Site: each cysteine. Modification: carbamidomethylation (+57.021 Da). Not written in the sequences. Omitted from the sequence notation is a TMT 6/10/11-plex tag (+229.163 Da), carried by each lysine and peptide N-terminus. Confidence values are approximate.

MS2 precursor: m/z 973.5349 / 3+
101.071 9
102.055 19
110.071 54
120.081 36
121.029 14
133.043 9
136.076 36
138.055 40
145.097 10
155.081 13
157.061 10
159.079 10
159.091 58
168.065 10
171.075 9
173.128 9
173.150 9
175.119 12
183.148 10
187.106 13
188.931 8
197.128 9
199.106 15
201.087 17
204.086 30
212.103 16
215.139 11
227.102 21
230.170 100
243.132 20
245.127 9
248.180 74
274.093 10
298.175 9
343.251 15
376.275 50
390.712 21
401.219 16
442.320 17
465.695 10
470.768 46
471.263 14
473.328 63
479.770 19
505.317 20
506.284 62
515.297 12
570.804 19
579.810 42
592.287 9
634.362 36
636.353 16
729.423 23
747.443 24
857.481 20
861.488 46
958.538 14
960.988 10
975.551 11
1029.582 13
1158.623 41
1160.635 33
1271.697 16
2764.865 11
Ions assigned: 101.07 [imm Q], 102.06 [imm E], 159.09 [imm W], 230.17 [tag ion], 343.25 [b1], 376.28 [y1], 442.32 [b2], 505.32 [y2], 634.36 [y3], 729.42 [b5], 747.44 [y4], 857.48 [b6], 861.49 [y5], 958.54 [b7], 1029.58 [b8], 1158.62 [b9], 1160.64 [y7], 1271.70 [b10]
Peptide: IVTGEQTAELVSDSVWLNIEEK - very strong
Modifications: only the fixed ones | Intensity explained: 37% | Bonds covered: 14 of 21 | Protein: Complement component 5 (C5, A0A0F6QMJ3) | Location: 545-566 | Measured neutral mass: 2917.583 Da

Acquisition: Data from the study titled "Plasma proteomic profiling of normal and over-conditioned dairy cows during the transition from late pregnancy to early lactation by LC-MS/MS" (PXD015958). The sample originates from Bos taurus. The study asks how the plasma proteome of dairy cows changes during the transition from late pregnancy to early lactation, and whether it differs between over-conditioned (high body condition score) and normal cows. Plasma from 5 cows per group at days -49, +7 and +21 relative to calving was measured by TMT 10plex quantitative proteomics, with a pooled internal standard in each plex. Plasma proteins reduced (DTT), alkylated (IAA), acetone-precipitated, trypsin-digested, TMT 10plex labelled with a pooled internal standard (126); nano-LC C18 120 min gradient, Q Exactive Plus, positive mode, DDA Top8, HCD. Conditions of this sample: strain: Holstein; material: blood plasma. Peptides were generated by digestion with trypsin. Acquired on Q Exactive Plus.